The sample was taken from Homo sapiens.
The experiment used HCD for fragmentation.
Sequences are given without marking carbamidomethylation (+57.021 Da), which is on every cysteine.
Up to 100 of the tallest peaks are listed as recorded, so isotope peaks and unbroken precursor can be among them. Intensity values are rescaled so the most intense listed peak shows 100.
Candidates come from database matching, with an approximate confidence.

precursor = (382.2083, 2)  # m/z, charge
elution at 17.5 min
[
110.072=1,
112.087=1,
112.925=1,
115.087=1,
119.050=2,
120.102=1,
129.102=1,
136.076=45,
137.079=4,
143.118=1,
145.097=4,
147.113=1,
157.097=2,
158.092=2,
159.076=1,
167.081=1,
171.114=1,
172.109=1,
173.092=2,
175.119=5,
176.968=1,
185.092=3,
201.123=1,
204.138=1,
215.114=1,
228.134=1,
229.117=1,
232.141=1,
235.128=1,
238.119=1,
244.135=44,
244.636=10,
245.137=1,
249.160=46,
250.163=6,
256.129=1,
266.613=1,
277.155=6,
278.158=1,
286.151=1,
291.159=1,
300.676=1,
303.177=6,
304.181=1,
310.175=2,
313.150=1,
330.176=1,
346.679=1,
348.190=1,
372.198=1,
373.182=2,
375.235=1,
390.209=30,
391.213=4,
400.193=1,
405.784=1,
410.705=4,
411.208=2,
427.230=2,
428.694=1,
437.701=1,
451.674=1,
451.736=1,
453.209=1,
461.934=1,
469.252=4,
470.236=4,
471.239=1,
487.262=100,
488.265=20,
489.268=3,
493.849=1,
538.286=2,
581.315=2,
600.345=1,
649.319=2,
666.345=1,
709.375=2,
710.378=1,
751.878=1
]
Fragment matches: 175.12: y1 +R, 232.14: y2 +G, 303.18: y3 +A, 390.21: y4 +S, 487.26: y5 +P, 244.14: y5(2+), 600.35: y6 +L, 300.68: y6(2+), 277.16: b2 +YL, 158.09: y1-NH3, 215.11: y2-NH3, 286.15: y3-NH3, 372.20: y4-H2O, 373.18: y4-NH3, 469.25: y5-H2O, 470.24: y5-NH3, 235.13: y5-H2O(2+), 249.16: a2, 157.10: PS-CO internal, 159.08: SA internal, 167.08: PS-H2O internal, 185.09: PS internal, 238.12: PSA-H2O internal, 256.13: PSA internal, 313.15: PSAG internal, 112.09: Imm-R-NH3, 136.08: Imm-Y, 137.08: Imm-Y+i, 244.64: y5(2+)+i, 245.14: y5(2+)+2i, 250.16: a2+i, 278.16: b2+i, 304.18: y3+i, 391.21: y4+i, 471.24: y5-NH3+i, 488.27: y5+i, 489.27: y5+2i
Top candidate: YLPSAGR
ID confidence: 0.98
Other contenders: none in contention
Modifications: none
Protein match: Synaptotagmin-17 (SYT17, Q9BSW7)
Position in protein: 331-337
Species: Homo sapiens
Neutral mass: 762.402 Da
Stretches of unproven order: none